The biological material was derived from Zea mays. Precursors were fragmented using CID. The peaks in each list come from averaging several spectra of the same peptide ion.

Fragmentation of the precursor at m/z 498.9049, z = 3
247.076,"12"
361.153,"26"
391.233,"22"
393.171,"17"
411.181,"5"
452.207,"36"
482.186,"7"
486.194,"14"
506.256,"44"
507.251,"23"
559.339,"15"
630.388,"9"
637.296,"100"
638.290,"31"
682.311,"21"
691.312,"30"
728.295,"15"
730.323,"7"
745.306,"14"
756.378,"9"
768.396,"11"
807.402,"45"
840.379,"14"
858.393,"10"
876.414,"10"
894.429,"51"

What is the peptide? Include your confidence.
EKDPMSGIMDLMK
How sure: almost certain

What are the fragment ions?
247.076 [internal MD] | 391.233 [y_3] | 452.207 [b_4-H2O] | 506.256 [y_4] | 507.251 [y_4 13C] | 637.296 [y_5] | 638.290 [y_5 13C] | 728.295 [b_7-NH3] | 745.306 [b_7] | 807.402 [y_7] | 840.379 [b_8-H2O] | 858.393 [b_8] | 876.414 [y_8-H2O] | 894.429 [y_8]

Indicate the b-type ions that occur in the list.
b7 and b8.

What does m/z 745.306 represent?
The ion at m/z 745.306 is b_7, corresponding to the first 7 residues (EKDPMSG), charge 1+.

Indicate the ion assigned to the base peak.
The ion y_5 accounts for m/z 637.296: the last 5 residues (MDLMK), charge 1+.